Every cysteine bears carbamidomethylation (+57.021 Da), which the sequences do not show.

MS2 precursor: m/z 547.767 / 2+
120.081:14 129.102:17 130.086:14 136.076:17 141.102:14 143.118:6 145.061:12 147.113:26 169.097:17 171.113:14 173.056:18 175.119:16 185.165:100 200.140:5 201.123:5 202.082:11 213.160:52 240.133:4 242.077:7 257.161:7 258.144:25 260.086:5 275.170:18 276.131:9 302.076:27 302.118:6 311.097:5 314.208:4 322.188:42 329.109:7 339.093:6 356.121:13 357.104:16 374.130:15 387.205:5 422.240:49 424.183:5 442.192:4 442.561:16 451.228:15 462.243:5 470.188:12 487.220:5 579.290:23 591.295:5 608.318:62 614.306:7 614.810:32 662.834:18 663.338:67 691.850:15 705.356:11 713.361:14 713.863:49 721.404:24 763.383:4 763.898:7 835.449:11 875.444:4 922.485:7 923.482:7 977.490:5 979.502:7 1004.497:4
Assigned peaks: 147.113 [y1 +K], 275.170 [y2 +Q], 422.240 [y3 +F], 608.318 [y4 +W], 721.404 [y5 +I], 835.449 [y6 +N], 922.485 [y7 +S], 979.502 [y8 +G], 173.056 [b2 +N(deam)G], 260.086 [b3 +S], 374.130 [b4 +N], 487.220 [b5 +I], 129.102 [y1-H2O], 130.086 [y1-NH3], 257.161 [y2-H2O], 258.144 [y2-NH3], 591.295 [y4-NH3], 242.077 [b3-H2O], 356.121 [b4-H2O], 357.104 [b4-NH3], 470.188 [b5-NH3], 145.061 [a2], 120.081 [immonium F], 923.482 [y7 iso1]
Possible peptides: {"N(deam)GSNIWFQK": "99%"}
Elemental formula: C50H71N13O15 | Source protein: Isoleucine--tRNA ligase (ileS, A0A3Q8CCH4) | Protein positions: 492-500 | Precursor neutral mass: 1093.519 Da | Residues whose order the peaks leave open: none

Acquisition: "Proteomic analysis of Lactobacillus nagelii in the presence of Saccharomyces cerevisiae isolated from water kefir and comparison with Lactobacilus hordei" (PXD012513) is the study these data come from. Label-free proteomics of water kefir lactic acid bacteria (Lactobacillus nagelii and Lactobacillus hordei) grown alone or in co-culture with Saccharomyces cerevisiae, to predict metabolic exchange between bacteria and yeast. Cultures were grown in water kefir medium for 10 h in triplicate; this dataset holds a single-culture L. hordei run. Sample conditions: organism: Liquorilactobacillus hordei; strain: TMW 1.1822; material: whole culture cells; treatment: none (single culture); time: 10 hour; medium: water kefir medium. Enzyme used for proteolysis: trypsin. Instrument used: Q Exactive HF. Fragmentation used: HCD.